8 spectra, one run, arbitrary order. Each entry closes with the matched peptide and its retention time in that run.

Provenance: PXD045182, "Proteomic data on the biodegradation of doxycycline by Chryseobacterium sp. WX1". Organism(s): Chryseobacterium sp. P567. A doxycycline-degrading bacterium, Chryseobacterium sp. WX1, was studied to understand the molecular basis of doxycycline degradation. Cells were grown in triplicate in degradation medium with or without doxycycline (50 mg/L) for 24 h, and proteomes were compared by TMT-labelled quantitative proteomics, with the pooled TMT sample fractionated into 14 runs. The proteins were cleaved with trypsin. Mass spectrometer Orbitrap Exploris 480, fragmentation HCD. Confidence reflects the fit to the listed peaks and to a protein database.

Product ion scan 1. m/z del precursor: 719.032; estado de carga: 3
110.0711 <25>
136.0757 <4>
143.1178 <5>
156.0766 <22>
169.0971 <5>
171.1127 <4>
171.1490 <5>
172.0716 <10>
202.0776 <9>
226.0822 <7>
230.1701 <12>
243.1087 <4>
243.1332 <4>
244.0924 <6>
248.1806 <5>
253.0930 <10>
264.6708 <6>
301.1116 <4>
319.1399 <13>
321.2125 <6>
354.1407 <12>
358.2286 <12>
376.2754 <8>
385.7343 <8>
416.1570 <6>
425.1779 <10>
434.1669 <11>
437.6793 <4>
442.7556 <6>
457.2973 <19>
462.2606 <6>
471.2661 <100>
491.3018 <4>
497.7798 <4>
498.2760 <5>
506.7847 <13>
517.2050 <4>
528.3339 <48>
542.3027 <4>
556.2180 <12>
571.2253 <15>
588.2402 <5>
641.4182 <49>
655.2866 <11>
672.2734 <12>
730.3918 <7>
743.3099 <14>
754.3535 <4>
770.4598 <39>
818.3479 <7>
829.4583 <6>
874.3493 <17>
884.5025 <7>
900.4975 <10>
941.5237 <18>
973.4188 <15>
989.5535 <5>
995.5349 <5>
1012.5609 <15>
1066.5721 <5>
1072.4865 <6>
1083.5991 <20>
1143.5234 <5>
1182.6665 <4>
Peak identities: 156.08 y1+ +H; 319.14 y2+ +Y; 434.17 y3+ +D; 571.23 y4+ +H; 672.27 y5+ +T; 743.31 y6+ +A; 874.35 y7+ +M; 437.68 y7++; 973.42 y8+ +V; 1072.49 y9+ +V; 1143.52 y10+ +A; 358.23 b1+ +(tmt)-Q; 457.30 b2+ +V; 528.33 b3+ +A; 641.42 b4+ +L; 770.46 b5+ +E; 884.50 b6+ +N; 941.52 b7+ +G; 1012.56 b8+ +A; 1083.60 b9+ +A; 1182.67 b10+ +V; 416.16 y3-H2O+; 995.53 b8-NH3+; 1066.57 b9-NH3+; 143.12 int VA-CO; 171.11 int VA; 172.07 int NG; 226.08 int EN-H2O; 243.11 int NGA; 243.13 int LE; 244.09 int EN; 253.09 int HD; 301.11 int ENG; 354.14 int THD; 425.18 int ATHD; 517.21 int THDY; 110.07 imm(H); 136.08 imm(Y); 230.17 tag ion
Sequences that fit: {"(tmt)-QVALENGAAVVMATHDYH": "99%"}
Elution time: 32.9 minutes

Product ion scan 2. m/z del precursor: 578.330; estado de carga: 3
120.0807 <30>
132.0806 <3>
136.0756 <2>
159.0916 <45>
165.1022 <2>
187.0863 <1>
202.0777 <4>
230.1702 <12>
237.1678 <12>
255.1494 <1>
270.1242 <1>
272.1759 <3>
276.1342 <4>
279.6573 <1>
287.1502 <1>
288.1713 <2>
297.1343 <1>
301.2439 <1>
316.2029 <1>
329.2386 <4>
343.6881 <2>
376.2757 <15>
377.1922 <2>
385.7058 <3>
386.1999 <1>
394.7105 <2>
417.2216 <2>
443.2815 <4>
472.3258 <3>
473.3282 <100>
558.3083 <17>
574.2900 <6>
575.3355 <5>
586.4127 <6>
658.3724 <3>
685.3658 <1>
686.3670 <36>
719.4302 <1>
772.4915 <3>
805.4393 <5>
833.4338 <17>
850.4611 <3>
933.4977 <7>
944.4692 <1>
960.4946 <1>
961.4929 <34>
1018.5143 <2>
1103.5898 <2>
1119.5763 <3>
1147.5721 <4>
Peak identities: 376.28 y1+ +K(tmt); 473.33 y2+ +P; 237.17 y2++; 586.41 y3+ +I; 772.49 y4+ +W; 329.24 b1+ +(tmt)-V; 443.28 b2+ +N; 558.31 b3+ +N(deam); 686.37 b4+ +Q; 833.43 b5+ +F; 961.49 b6+ +Q; 1147.57 b7+ +W; 944.47 b6-NH3+; 301.24 a1+; 658.37 a4+; 805.44 a5+; 933.50 a6+; 1119.58 a7+; 276.13 int QF; 120.08 imm(F); 159.09 imm(W); 230.17 tag ion
Sequences that fit: {"(tmt)-VNN(deam)QFQWIPK(tmt)": "98%"}
Elution time: 37.6 minutes

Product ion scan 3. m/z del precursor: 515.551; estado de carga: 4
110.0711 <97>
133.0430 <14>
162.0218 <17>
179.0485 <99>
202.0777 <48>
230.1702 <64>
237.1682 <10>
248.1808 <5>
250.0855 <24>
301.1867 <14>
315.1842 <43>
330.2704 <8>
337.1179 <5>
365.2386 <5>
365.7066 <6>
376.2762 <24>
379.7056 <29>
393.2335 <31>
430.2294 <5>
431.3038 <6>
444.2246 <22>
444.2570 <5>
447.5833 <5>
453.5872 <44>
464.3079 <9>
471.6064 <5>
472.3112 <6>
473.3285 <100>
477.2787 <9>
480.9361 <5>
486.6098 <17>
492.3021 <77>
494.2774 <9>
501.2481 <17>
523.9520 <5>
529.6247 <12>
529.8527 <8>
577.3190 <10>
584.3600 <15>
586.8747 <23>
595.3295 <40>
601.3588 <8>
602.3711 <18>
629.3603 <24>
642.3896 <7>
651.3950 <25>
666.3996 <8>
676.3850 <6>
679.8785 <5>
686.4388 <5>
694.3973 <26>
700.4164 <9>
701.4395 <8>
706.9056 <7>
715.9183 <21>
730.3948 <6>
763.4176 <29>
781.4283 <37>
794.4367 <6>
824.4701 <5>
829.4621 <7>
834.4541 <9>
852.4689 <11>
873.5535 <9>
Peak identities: 376.28 y1+ +K(tmt); 473.33 y2+ +P; 237.17 y2++; 602.37 y3+ +E; 701.44 y4+ +V; 529.85 y5++ +K(tmt); 586.87 y6++ +N; 651.40 y7++ +E; 715.92 y8++ +E; 393.23 b1+ +(tmt)-Y; 492.30 b2+ +V; 629.36 b3+ +H; 315.18 b3++; 379.71 b4++ +E; 444.22 b5++ +E; 501.25 b6++ +N; 679.88 b7++ +K(tmt); 453.59 b7+++; 486.61 b8+++ +V; 529.62 b9+++ +E; 584.36 y3-H2O+; 642.39 y7-H2O++; 706.91 y8-H2O++; 365.24 a1+; 464.31 a2+; 472.31 int NK(tmt); 700.42 int ENK(tmt)V; 730.39 int EENK(tmt); 110.07 imm(H); 230.17 tag ion
Sequences that fit: {"(tmt)-YVHEENK(tmt)VEPK(tmt)": "99%"}
Elution time: 18.8 minutes

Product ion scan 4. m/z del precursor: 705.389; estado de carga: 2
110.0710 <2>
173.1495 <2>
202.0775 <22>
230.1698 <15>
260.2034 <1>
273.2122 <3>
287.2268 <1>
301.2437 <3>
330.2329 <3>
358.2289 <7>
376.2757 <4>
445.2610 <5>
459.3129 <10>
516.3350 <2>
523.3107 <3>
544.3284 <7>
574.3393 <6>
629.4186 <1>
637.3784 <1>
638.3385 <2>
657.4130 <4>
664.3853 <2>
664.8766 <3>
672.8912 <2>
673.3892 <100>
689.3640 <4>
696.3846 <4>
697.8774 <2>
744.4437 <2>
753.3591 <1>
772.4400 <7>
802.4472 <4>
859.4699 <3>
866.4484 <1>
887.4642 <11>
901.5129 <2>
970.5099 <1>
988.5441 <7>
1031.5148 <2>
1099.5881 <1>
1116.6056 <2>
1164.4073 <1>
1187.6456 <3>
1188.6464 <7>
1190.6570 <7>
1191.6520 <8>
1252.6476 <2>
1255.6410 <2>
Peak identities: 376.28 y1+ +K(tmt); 523.31 y2+ +M(ox); 638.34 y3+ +D; 753.36 y4+ +D; 866.45 y5+ +I; 358.23 b1+ +(tmt)-Q; 445.26 b2+ +S; 544.33 b3+ +V; 657.41 b4+ +I; 772.44 b5+ +D; 887.46 b6+ +D; 459.31 y2-CH4SO+; 574.34 y3-CH4SO+; 689.36 y4-CH4SO+; 802.45 y5-CH4SO+; 901.51 y6-CH4SO+; 988.54 y7-CH4SO+; 970.51 b7-CH4SO+; 330.23 a1+; 516.34 a3+; 629.42 a4+; 744.44 a5+; 859.47 a6+; 673.39 precursor-CH4SO++; 696.38 precursor-H2O++; 230.17 tag ion
Sequences that fit: {"(tmt)-QSVIDDM(ox)K(tmt)": "99%"}
Elution time: 21.1 minutes

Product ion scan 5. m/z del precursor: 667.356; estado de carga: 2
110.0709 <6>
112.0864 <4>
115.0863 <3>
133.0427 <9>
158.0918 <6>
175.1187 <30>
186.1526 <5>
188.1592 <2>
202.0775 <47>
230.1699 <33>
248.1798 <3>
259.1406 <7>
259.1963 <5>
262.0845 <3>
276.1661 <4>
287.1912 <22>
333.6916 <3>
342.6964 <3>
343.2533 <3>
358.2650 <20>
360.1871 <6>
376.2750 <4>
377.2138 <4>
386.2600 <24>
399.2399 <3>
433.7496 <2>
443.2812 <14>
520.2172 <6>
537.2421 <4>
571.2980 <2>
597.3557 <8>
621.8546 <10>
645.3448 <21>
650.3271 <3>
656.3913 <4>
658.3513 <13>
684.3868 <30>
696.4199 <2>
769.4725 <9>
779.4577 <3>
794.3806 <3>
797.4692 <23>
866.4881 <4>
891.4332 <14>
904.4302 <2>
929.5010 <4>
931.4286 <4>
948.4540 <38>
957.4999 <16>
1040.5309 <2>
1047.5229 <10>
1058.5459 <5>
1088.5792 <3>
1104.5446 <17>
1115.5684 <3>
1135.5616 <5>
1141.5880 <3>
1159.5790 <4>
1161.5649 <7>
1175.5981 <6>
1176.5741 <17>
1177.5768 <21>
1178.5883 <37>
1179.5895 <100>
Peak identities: 175.12 y1+ +R; 276.17 y2+ +T; 377.21 y3+ +T; 537.24 y4+ +C(cam); 650.33 y5+ +I; 794.38 y7+ +GS; 891.43 y8+ +P; 948.45 y9+ +G; 1047.52 y10+ +V; 287.19 b1+ +(tmt)-G; 386.26 b2+ +V; 443.28 b3+ +G; 597.36 b5+ +PG; 684.39 b6+ +S; 797.47 b7+ +I; 957.50 b8+ +C(cam); 1058.55 b9+ +T; 158.09 y1-NH3+; 259.14 y2-NH3+; 360.19 y3-NH3+; 520.22 y4-NH3+; 931.43 y9-NH3+; 779.46 b7-H2O+; 1040.53 b9-H2O+; 1141.59 b10-H2O+; 259.20 a1+; 358.27 a2+; 656.39 a6+; 769.47 a7+; 929.50 a8+; 658.35 precursor-H2O++; 262.08 int C(cam)T; 112.09 imm(R-NH3); 133.04 imm(C(cam)); 230.17 tag ion
Sequences that fit: {"(tmt)-GVGPGSIC(cam)TTR": "99%"}
Elution time: 19.7 minutes

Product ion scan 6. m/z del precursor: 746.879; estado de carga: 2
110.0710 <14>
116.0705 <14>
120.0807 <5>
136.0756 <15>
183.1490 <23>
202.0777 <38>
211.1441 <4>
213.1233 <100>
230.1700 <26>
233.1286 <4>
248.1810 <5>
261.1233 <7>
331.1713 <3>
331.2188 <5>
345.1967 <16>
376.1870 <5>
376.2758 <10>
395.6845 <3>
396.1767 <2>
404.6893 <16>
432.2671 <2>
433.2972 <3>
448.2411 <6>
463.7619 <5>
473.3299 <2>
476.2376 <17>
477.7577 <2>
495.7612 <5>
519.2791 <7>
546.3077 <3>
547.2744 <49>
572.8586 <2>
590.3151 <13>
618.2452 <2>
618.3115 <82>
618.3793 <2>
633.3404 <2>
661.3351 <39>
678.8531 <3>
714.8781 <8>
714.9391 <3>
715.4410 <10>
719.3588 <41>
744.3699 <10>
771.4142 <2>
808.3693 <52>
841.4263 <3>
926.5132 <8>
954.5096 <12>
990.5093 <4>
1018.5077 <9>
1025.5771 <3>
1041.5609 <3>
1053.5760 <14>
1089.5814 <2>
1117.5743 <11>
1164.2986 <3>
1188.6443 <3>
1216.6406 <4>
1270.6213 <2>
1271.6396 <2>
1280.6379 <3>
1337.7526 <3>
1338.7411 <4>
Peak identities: 116.07 y1+ +P; 213.12 y2+ +P; 376.19 y3+ +Y; 331.22 b1+ +(tmt)-T; 432.27 b2+ +T; 546.31 b3+ +N; 661.34 b4+ +D; 808.37 b5+ +M(ox); 1018.51 b7+ +PI; 1117.57 b8+ +V; 1280.64 b9+ +Y; 744.37 b5-CH4SO+; 841.43 b6-CH4SO+; 954.51 b7-CH4SO+; 1053.58 b8-CH4SO+; 1216.64 b9-CH4SO+; 633.34 a4+; 990.51 a7+; 1089.58 a8+; 714.88 precursor-CH4SO++; 136.08 imm(Y); 230.17 tag ion
Sequences that fit: {"(tmt)-TTNDM(ox)PIVYPP": "99%"}
Elution time: 30.6 minutes

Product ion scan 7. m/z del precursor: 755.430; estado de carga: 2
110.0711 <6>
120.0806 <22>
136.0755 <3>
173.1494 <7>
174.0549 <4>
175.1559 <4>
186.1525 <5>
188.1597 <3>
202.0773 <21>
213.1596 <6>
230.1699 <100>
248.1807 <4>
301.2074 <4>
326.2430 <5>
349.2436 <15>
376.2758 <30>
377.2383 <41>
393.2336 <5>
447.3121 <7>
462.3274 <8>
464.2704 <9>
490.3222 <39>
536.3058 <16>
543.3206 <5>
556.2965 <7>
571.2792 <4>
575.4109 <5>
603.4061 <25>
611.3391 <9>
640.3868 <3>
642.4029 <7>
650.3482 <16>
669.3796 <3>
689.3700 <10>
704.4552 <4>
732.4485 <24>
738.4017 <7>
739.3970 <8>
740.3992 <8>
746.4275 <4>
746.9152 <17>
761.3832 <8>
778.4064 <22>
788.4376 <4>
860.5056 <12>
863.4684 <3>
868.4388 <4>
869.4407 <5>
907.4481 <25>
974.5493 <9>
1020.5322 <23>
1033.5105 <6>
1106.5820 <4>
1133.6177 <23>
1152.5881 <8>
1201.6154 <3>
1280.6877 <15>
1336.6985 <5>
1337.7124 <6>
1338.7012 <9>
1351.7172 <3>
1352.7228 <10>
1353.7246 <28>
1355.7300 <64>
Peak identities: 376.28 y1+ +K(tmt); 536.31 y2+ +C(cam); 650.35 y3+ +N; 778.41 y4+ +Q; 907.45 y5+ +E; 1020.53 y6+ +L; 1133.62 y7+ +L; 377.24 b1+ +(tmt)-F; 490.32 b2+ +L; 603.41 b3+ +L; 732.45 b4+ +E; 860.51 b5+ +Q; 974.55 b6+ +N; 761.38 y4-NH3+; 349.24 a1+; 462.33 a2+; 575.41 a3+; 704.46 a4+; 746.43 precursor-H2O++; 746.92 precursor-NH3++; 120.08 imm(F); 230.17 tag ion
Sequences that fit: {"(tmt)-FLLEQNC(cam)K(tmt)": "99%"}
Elution time: 33.4 minutes

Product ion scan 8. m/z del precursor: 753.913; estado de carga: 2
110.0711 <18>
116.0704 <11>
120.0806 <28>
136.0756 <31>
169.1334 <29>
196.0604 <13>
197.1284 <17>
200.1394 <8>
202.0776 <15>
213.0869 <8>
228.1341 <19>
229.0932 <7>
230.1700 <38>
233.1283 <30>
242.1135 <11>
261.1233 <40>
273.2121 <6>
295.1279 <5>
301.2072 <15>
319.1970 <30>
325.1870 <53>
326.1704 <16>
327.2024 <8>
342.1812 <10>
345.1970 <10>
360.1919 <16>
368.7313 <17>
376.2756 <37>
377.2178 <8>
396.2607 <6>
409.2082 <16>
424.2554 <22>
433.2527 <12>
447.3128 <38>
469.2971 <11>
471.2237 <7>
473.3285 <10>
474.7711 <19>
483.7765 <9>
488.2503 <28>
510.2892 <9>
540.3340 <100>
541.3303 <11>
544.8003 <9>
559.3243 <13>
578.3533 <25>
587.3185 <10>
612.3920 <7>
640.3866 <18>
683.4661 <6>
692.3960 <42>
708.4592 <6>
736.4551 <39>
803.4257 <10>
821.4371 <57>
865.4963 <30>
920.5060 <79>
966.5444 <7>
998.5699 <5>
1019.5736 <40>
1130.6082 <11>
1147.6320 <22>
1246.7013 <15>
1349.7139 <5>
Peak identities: 376.28 y1+ +K(tmt); 447.31 y2+ +A; 578.35 y3+ +M; 692.40 y4+ +N; 821.44 y5+ +E; 920.51 y6+ +V; 1019.57 y7+ +V; 510.29 y7++; 1147.63 y8+ +Q; 1246.70 y9+ +V; 261.12 b2+ +YP; 360.19 b3+ +V; 488.25 b4+ +Q; 587.32 b5+ +V; 803.43 y5-H2O+; 1130.61 y8-NH3+; 342.18 b3-H2O+; 471.22 b4-NH3+; 233.13 a2+; 559.32 a5+; 169.13 int PV-CO; 197.13 int PV; 200.14 int VQ-CO; 228.13 int VQ; 325.19 int PVQ; 327.20 int VQV; 424.26 int PVQV; 136.08 imm(Y); 230.17 tag ion
Sequences that fit: {"YPVQVVENMAK(tmt)": "99%"}
Elution time: 29.9 minutes